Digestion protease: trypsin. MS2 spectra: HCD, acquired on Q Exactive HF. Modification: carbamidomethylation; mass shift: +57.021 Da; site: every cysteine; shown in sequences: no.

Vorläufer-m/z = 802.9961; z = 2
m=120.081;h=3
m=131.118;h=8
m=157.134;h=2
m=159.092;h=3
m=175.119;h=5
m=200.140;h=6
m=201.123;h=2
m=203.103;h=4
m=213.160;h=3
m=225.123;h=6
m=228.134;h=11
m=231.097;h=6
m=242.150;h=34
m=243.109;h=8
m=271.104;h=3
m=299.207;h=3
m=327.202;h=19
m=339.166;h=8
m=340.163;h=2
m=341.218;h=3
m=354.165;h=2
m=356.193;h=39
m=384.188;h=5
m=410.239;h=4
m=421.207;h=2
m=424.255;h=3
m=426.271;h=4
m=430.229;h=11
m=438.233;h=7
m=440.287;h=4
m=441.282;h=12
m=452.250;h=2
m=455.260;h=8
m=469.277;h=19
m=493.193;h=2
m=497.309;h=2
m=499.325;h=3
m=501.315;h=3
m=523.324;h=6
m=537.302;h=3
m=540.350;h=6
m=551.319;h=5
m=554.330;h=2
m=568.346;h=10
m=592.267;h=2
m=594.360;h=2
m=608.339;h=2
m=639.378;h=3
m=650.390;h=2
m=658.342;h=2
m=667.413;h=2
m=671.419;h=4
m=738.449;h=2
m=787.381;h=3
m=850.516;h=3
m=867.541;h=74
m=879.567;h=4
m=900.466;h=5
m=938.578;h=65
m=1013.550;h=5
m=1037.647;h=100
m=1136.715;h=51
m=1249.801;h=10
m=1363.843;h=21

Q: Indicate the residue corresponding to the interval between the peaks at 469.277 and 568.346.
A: They sit 99.069 apart, and that matches valine (V) (residue mass 99.068).

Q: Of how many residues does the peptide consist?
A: Length: 15 residues.

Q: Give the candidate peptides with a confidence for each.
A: LQNLVVAPVGINVLR
Confidence: 99%

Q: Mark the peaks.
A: 175.119 y1; 200.140 int NL-28; 213.160 int LV; 225.123 b2-17; 228.134 int NL; 242.150 b2; 243.109 int QN; 327.202 int NLV; 339.166 b3-17; 356.193 b3; 426.271 int NLVV; 440.287 int INVL; 441.282 a4; 452.250 b4-17; 455.260 int QNLV; 469.277 b4; 501.315 y4; 540.350 a5; 551.319 b5-17; 568.346 b5; 650.390 b6-17; 667.413 b6; 671.419 y6; 738.449 b7; 850.516 y8-17; 867.541 y8; 938.578 y9; 1037.647 y10; 1136.715 y11; 1249.801 y12; 1363.843 y13
Likely also present: TEFDVILEEVPADK/2 at m/z 802.91, with 231.097 b2; 430.229 y4; 493.193 b4; 658.342 y6; 787.381 y7; 900.466 y8; 1013.550 y9